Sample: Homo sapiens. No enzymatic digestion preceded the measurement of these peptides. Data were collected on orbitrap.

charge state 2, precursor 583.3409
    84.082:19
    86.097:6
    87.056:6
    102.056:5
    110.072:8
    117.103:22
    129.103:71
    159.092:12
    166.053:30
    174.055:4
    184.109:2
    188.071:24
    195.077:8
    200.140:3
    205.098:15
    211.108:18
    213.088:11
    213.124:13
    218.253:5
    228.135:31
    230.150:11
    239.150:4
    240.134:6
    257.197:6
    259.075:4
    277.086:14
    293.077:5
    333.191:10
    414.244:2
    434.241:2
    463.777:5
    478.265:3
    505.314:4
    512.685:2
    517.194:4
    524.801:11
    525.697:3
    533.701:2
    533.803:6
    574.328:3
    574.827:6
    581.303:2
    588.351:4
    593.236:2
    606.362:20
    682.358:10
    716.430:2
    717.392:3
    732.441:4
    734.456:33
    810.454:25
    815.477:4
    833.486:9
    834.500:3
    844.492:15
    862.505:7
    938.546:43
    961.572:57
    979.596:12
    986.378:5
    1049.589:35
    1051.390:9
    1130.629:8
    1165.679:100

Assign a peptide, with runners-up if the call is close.
* VQKKTFTKW (99%)

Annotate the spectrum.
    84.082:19 immonium K-NH3
    86.097:6 n/a
    87.056:6 n/a
    102.056:5 n/a
    110.072:8 n/a
    117.103:22 n/a
    129.103:71 n/a
    159.092:12 immonium W
    166.053:30 n/a
    174.055:4 n/a
    184.109:2 n/a
    188.071:24 n/a
    195.077:8 n/a
    200.140:3 a2+
    205.098:15 y1+
    211.108:18 b2-NH3+
    213.088:11 n/a
    213.124:13 n/a
    218.253:5 n/a
    228.135:31 b2+
    230.150:11 n/a
    239.150:4 n/a
    240.134:6 n/a
    257.197:6 n/a
    259.075:4 n/a
    277.086:14 n/a
    293.077:5 n/a
    333.191:10 y2+
    414.244:2 n/a
    434.241:2 y3+
    463.777:5 n/a
    478.265:3 int. KTFT
    505.314:4 int. KKTF
    512.685:2 n/a
    517.194:4 n/a
    524.801:11 y8-H2O++
    525.697:3 n/a
    533.701:2 n/a
    533.803:6 y8++
    574.328:3 precursor-H2O++
    574.827:6 precursor-NH3++
    581.303:2 y4+
    588.351:4 n/a
    593.236:2 n/a
    606.362:20 n/a
    682.358:10 y5+
    716.430:2 n/a
    717.392:3 n/a
    732.441:4 b6+
    734.456:33 n/a
    810.454:25 y6+
    815.477:4 b7-H2O+
    833.486:9 b7+
    834.500:3 n/a
    844.492:15 n/a
    862.505:7 n/a
    938.546:43 y7+
    961.572:57 b8+
    979.596:12 n/a
    986.378:5 n/a
    1049.589:35 y8-NH3+
    1051.390:9 n/a
    1130.629:8 n/a
    1165.679:100 precursor+

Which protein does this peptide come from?
Dystrophin (DMD, P11532), residues 16 to 24; it is shared, with other genes numbering 8.